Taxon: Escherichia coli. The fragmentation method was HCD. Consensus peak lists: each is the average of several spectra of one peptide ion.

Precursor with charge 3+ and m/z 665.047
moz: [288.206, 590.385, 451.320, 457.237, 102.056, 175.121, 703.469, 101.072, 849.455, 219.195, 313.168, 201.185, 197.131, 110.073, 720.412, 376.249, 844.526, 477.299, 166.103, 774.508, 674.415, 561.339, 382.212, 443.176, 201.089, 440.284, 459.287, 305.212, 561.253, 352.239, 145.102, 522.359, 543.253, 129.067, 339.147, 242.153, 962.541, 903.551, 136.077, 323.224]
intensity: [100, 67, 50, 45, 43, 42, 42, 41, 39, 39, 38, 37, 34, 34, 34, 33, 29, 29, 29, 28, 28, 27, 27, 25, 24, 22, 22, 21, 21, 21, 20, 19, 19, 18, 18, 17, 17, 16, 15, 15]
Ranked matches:
1. (itraq8)-ATILAEQLEAFVDLR - 99%
Chemical formula: C83[13C]7H149N22[15N]O27 | Share of listed intensity explained: 46% | Bonds covered: 11 of 14 | Protein: DNA-directed RNA polymerase subunit alpha (rpoA, P0A7Z4) | Position in protein: 221-235 | Organism: Escherichia coli | Order not shown by the fragments: A10-D13
Ions assigned: 101.072 (Imm-Q), 102.056 (Imm-E), 175.121 (y1), 288.206 (y2), 305.212 (whole tag), 376.249 (b1), 459.287 (b2-H2O), 477.299 (b2), 590.385 (b3), 703.469 (b4), 720.412 (y6), 774.508 (b5), 849.455 (y7), 903.551 (b6), 962.541 (y8)